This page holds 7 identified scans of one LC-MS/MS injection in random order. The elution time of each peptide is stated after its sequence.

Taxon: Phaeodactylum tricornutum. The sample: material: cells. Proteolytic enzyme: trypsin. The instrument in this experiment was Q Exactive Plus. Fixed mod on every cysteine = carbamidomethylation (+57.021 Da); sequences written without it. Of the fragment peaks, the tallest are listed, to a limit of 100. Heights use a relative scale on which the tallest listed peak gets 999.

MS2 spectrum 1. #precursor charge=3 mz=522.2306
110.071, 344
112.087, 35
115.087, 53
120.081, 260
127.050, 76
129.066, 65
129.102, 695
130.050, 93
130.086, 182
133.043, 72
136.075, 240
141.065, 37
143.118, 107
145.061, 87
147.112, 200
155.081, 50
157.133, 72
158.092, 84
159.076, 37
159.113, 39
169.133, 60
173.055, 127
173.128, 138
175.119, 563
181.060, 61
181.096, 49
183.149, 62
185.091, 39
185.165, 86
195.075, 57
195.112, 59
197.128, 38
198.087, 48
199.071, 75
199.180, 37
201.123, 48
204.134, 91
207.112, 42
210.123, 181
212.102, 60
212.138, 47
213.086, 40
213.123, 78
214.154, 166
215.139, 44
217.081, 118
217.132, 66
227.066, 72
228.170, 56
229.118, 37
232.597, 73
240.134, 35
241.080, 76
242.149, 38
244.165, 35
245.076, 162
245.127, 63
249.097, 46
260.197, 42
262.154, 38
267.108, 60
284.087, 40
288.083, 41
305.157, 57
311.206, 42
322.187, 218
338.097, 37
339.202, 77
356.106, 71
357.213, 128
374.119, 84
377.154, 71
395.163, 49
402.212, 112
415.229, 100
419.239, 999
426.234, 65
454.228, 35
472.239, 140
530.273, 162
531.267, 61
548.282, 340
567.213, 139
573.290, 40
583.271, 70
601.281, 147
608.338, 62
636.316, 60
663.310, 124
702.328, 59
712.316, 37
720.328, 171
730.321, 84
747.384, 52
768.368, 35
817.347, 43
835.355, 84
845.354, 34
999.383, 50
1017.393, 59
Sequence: KVEDEEDGDEPFR
Match confidence: 0.99
Not ruled out: nothing close
Peak labels: y1 at 175.119; y2 at 322.187; y3 at 419.239; y3++ at 210.123; y4 at 548.282; y5 at 663.310; y6 at 720.328; y7 at 835.355; b2 at 228.170; b3 at 357.213; b4 at 472.239; b5 at 601.281; b6 at 730.321; b7 at 845.354; b9 at 1017.393; y1-NH3 at 158.092; y2-NH3 at 305.157; y3-NH3 at 402.212; y4-H2O at 530.273; y7-H2O at 817.347; b3-H2O at 339.202; b4-H2O at 454.228; b5-H2O at 583.271; b6-H2O at 712.316; b9-H2O at 999.383; a5 at 573.290; a6 at 702.328; int. DG-CO at 145.061; int. DG at 173.055; int. VE-CO at 201.123; int. ED-CO at 217.081; int. PF-CO at 217.132; int. ED-H2O at 227.066; int. VE at 229.118; int. ED at 245.076; int. PF at 245.127; int. DGD at 288.083; int. EDE-H2O at 356.106; int. EDE at 374.119; R-NH3 immonium at 112.087; F immonium at 120.081
Recorded at 22.6 min

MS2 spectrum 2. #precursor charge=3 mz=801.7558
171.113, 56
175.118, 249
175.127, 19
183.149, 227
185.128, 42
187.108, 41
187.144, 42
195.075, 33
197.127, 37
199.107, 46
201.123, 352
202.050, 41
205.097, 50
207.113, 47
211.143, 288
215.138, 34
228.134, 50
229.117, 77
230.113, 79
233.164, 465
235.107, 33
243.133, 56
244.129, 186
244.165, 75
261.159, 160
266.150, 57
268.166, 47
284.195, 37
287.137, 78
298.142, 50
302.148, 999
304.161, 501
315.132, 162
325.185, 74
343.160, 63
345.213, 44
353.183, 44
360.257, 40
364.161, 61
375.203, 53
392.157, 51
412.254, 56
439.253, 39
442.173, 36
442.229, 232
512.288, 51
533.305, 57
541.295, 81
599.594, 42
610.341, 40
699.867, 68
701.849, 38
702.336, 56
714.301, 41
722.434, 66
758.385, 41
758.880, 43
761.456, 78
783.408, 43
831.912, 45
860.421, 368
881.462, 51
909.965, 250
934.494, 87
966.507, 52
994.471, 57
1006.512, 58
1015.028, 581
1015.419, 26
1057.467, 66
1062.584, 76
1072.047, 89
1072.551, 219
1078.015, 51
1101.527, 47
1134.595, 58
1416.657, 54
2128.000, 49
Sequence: FLNPIVGFLQSLPELCRDER
Match confidence: 0.99
Not ruled out: nothing close
Peak labels: y1 at 175.118; y2 at 304.161; y11++ at 701.849; y12++ at 758.385; y13++ at 831.912; y14++ at 860.421; y15++ at 909.965; y16++ at 966.507; y17++ at 1015.028; y18++ at 1072.047; b2 at 261.159; b3 at 375.203; y2-NH3 at 287.137; y8-NH3 at 1057.467; y17-NH3++ at 1006.512; a2 at 233.164; int. LNP at 325.185; y12++ iso1 at 758.880; y18++ iso1 at 1072.551
Recorded at 89.0 min

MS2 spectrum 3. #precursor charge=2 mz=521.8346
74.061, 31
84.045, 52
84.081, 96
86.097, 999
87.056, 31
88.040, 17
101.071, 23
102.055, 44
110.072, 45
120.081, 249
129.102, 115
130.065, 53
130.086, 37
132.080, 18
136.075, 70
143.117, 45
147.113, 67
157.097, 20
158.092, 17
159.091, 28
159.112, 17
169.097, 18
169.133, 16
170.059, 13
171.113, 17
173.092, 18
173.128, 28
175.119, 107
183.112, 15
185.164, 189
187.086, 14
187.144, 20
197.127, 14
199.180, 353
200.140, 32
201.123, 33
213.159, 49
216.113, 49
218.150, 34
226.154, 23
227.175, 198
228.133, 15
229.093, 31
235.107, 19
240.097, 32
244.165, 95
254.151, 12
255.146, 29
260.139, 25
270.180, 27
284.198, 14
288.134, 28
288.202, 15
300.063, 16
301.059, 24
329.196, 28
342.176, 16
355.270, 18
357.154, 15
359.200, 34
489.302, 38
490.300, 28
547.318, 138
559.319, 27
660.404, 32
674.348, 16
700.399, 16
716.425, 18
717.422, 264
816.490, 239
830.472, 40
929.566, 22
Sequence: LLVGIGTTLR
Match confidence: 0.99
Not ruled out: nothing close
Peak labels: y1 at 175.119; y2 at 288.202; y4 at 490.300; y5 at 547.318; y6 at 660.404; y7 at 717.422; y8 at 816.490; y9 at 929.566; b2 at 227.175; y1-NH3 at 158.092; y7-NH3 at 700.399; a2 at 199.180; int. VG-CO at 129.102; int. GI-CO at 143.117; int. VG at 157.097; int. GI at 171.113; int. LV-CO at 185.164; int. LV at 213.159; int. GIG at 228.133; int. LVG at 270.180; T immonium at 74.061; L/I immonium at 86.097
Recorded at 49.7 min

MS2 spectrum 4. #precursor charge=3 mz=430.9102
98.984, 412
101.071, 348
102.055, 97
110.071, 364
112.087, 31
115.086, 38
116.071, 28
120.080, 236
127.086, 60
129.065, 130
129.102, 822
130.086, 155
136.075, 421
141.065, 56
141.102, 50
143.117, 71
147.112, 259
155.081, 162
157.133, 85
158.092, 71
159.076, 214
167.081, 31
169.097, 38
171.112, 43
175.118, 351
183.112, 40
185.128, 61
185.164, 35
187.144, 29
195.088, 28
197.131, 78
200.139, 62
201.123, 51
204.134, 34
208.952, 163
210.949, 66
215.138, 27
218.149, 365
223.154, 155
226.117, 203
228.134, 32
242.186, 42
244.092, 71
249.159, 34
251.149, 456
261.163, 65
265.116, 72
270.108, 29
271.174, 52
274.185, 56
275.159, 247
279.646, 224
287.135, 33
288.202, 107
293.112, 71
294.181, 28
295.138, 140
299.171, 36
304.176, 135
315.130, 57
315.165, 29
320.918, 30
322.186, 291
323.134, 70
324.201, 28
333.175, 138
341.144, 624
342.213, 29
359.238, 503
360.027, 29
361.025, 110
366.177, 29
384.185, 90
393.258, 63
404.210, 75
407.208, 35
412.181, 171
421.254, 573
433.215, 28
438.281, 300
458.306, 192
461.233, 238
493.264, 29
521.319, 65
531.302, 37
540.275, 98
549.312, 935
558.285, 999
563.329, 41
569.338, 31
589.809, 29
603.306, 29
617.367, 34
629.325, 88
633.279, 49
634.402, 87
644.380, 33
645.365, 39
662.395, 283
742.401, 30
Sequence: HLAVQLAPGADAK
Match confidence: 0.99
Not ruled out: nothing close
Peak labels: y1 at 147.112; y2 at 218.149; y3 at 333.175; y4 at 404.210; y5 at 461.233; y6 at 558.285; y6++ at 279.646; y7 at 629.325; y7++ at 315.165; y8 at 742.401; b2 at 251.149; b3 at 322.186; b4 at 421.254; b5 at 549.312; b5++ at 275.159; b6 at 662.395; y1-H2O at 129.102; y1-NH3 at 130.086; y2-H2O at 200.139; y2-NH3 at 201.123; y6-H2O at 540.275; b3-H2O at 304.176; b5-H2O at 531.302; b6-H2O at 644.380; b6-NH3 at 645.365; a2 at 223.154; a4 at 393.258; a5 at 521.319; a6 at 634.402; int. PG-CO at 127.086; int. GA at 129.065; int. AP-CO at 141.102; int. AV-CO at 143.117; int. PG at 155.081; int. LA-CO at 157.133; int. AP at 169.097; int. AV at 171.112; int. LA at 185.128; int. APG at 226.117; int. VQ at 228.134; int. GAD at 244.092; int. AVQ at 299.171; int. GADA at 315.130; int. PGAD at 341.144; int. PGADA at 412.181; Q immonium at 101.071; H immonium at 110.071
Recorded at 26.0 min

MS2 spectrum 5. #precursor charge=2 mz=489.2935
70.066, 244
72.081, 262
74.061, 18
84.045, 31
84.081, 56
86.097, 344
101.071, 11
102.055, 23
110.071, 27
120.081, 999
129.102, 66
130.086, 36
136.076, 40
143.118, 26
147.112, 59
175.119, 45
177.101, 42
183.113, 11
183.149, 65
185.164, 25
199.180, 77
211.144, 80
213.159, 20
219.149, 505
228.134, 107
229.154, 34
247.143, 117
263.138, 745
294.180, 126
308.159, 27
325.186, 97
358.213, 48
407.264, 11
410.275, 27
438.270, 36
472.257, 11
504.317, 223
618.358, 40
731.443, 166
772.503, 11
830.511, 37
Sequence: FVLNPLFK
Match confidence: 0.99
Not ruled out: nothing close
Peak labels: y1 at 147.112; y2 at 294.180; y3 at 407.264; y4 at 504.317; y5 at 618.358; y6 at 731.443; y7 at 830.511; b2 at 247.143; y1-H2O at 129.102; y1-NH3 at 130.086; a2 at 219.149; int. PL-CO at 183.149; int. VL-CO at 185.164; int. PL at 211.144; int. VL at 213.159; int. LN at 228.134; int. LNP at 325.186; int. PLF at 358.213; int. LNPL at 438.270; int. NPLF at 472.257; P immonium at 70.066; V immonium at 72.081; K-NH3 immonium at 84.081; L/I immonium at 86.097; F immonium at 120.081
Recorded at 59.9 min

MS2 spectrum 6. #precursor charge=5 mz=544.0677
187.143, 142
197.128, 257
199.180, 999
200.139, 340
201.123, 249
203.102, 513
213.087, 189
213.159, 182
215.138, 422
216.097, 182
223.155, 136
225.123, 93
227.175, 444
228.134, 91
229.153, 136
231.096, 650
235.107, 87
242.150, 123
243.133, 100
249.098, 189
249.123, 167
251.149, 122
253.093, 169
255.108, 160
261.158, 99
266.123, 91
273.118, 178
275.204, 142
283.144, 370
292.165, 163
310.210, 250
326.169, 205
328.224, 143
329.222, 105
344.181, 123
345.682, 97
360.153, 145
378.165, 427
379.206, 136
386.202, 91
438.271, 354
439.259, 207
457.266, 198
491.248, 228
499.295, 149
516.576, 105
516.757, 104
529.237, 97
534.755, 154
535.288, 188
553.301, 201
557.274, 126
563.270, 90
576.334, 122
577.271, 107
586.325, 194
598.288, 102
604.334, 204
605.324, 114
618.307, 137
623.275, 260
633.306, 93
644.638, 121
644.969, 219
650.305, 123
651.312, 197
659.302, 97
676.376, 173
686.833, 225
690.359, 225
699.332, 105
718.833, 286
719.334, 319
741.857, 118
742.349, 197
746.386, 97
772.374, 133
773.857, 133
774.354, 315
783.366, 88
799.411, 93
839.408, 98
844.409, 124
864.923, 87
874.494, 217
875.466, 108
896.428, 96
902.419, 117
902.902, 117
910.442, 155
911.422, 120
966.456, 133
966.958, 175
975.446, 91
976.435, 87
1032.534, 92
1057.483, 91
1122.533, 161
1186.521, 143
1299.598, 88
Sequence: LLTEFYGTNIQHIEM(ox)GYHDYKK
Match confidence: 0.99
Not ruled out: nothing close
Peak labels: y2 at 275.204; y3 at 438.271; y4 at 553.301; y5 at 690.359; y5++ at 345.682; y7 at 910.442; y8 at 1057.483; y8++ at 529.237; y9 at 1186.521; y10 at 1299.598; y10++ at 650.305; y11++ at 718.833; y13++ at 839.408; y14++ at 896.428; y16++ at 975.446; b2 at 227.175; b3 at 328.224; b4 at 457.266; b5 at 604.334; y4-H2O at 535.288; y10-CH4SO++ at 618.307; y11-CH4SO++ at 686.833; y12-H2O++ at 773.857; y12-NH3++ at 774.354; y16-H2O++ at 966.456; y16-NH3++ at 966.958; b3-H2O at 310.210; b4-H2O at 439.259; b5-H2O at 586.325; a2 at 199.180; int. GTN-H2O at 255.108; int. GTN at 273.118; int. LTE-H2O at 326.169; int. LTE at 344.181; int. TEF-H2O at 360.153; int. TEF at 378.165; int. IQH at 379.206; int. GTNI at 386.202; int. LTEF at 491.248; y11++ iso1 at 719.334
Recorded at 45.1 min

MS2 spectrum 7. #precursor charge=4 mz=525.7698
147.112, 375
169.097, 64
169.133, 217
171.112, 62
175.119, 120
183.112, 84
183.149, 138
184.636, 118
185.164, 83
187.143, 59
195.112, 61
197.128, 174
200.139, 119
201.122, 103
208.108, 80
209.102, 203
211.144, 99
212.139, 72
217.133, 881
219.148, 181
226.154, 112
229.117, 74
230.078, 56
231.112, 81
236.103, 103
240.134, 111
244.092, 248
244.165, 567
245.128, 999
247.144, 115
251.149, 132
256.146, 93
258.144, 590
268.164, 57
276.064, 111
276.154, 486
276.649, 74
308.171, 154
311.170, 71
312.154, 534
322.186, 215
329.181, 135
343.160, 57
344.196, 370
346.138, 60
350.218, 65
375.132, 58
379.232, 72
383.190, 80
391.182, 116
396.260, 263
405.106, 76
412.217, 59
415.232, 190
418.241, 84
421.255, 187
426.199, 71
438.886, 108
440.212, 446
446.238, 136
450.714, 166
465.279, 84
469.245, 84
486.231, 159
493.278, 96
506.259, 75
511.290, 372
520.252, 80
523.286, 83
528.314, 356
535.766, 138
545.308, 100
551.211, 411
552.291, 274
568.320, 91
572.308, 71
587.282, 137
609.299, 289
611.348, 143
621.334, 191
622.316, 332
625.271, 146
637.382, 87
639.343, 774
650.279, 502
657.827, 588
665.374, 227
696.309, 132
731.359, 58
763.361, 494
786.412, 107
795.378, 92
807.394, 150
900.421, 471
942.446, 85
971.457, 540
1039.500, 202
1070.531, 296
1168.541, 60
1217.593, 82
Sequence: KAPVDQFPFVAHLVCDEK
Match confidence: 0.99
Not ruled out: nothing close
Peak labels: y1 at 147.112; y2 at 276.154; y3 at 391.182; y4 at 551.211; y5 at 650.279; y6 at 763.361; y7 at 900.421; y7++ at 450.714; y8 at 971.457; y8++ at 486.231; y9 at 1070.531; y9++ at 535.766; y10 at 1217.593; y10++ at 609.299; y11++ at 657.827; y11+++ at 438.886; y12++ at 731.359; b2 at 200.139; b4 at 396.260; b5 at 511.290; b5++ at 256.146; b6 at 639.343; b7 at 786.412; y2-H2O at 258.144; y16-NH3++ at 942.446; b2-NH3 at 183.112; b4-NH3 at 379.232; b5-H2O at 493.278; b5-H2O++ at 247.144; b6-H2O at 621.334; b6-NH3 at 622.316; b6-H2O++ at 311.170; a6 at 611.348; int. AP at 169.097; int. PV-CO at 169.133; int. VA at 171.112; int. PV at 197.128; int. AH at 209.102; int. FP-CO at 217.133; int. DQ at 244.092; int. FP at 245.128; int. HL at 251.149; int. APV at 268.164; int. CD at 276.064; int. VAH at 308.171; int. PVD at 312.154; int. AHL at 322.186; int. VDQ at 343.160; int. PFV at 344.196; int. HLV at 350.218; int. VCD at 375.132; int. APVD at 383.190; int. CDE at 405.106; int. PFVA at 415.232; int. VAHL at 421.255; int. PVDQ at 440.212; int. QFPF at 520.252; int. PFVAH at 552.291; int. PVDQF at 587.282; int. PFVAHL at 665.374
Recorded at 54.0 min